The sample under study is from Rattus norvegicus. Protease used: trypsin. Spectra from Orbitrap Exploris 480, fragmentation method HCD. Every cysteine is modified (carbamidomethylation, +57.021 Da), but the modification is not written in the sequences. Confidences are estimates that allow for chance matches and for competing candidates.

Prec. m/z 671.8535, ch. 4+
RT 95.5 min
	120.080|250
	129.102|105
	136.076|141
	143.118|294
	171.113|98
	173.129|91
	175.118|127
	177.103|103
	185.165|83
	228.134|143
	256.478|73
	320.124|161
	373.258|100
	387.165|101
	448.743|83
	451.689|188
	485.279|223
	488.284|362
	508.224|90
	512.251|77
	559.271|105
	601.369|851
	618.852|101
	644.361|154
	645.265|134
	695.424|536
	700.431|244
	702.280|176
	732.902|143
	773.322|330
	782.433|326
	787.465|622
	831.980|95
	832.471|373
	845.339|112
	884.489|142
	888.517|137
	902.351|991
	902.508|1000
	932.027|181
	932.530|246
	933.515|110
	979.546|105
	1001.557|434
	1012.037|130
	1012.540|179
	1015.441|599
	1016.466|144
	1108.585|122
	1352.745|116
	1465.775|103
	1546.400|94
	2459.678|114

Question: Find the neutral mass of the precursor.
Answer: M = (m/z − 1.00728) × 4 = 2683.385 Da.

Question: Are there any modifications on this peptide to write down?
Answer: Modifications to report: none.

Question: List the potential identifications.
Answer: {"GLGFDATCSLVVLDKEFHPLPVNR": "99%"}

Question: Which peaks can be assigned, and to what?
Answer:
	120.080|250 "immonium F"
	129.102|105 "unassigned"
	136.076|141 "unassigned"
	143.118|294 "a2"
	171.113|98 "b2"
	173.129|91 "unassigned"
	175.118|127 "y1"
	177.103|103 "unassigned"
	185.165|83 "unassigned"
	228.134|143 "b3"
	256.478|73 "unassigned"
	320.124|161 "int GFD"
	373.258|100 "unassigned"
	387.165|101 "unassigned"
	448.743|83 "unassigned"
	451.689|188 "unassigned"
	485.279|223 "y4"
	488.284|362 "unassigned"
	508.224|90 "unassigned"
	512.251|77 "unassigned"
	559.271|105 "unassigned"
	601.369|851 "unassigned"
	618.852|101 "y10 2+"
	644.361|154 "unassigned"
	645.265|134 "unassigned"
	695.424|536 "y6"
	700.431|244 "unassigned"
	702.280|176 "unassigned"
	732.902|143 "y12 2+"
	773.322|330 "unassigned"
	782.433|326 "y13 2+"
	787.465|622 "unassigned"
	831.980|95 "y14 2+"
	832.471|373 "y7"
	845.339|112 "unassigned"
	884.489|142 "unassigned"
	888.517|137 "y15 2+"
	902.351|991 "unassigned"
	902.508|1000 "unassigned"
	932.027|181 "y16 2+"
	932.530|246 "y16 2+ iso1"
	933.515|110 "unassigned"
	979.546|105 "y8"
	1001.557|434 "unassigned"
	1012.037|130 "y17 2+"
	1012.540|179 "y17 2+ iso1"
	1015.441|599 "unassigned"
	1016.466|144 "unassigned"
	1108.585|122 "y9"
	1352.745|116 "unassigned"
	1465.775|103 "unassigned"
	1546.400|94 "unassigned"
	2459.678|114 "unassigned"

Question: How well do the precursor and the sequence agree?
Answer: The calculated m/z equals 671.8521; accordingly, the error equals +2.1 ppm.

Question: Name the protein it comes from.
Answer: FGGY carbohydrate kinase domain-containing protein (Fggy, F1LSP9), residues 111 to 134.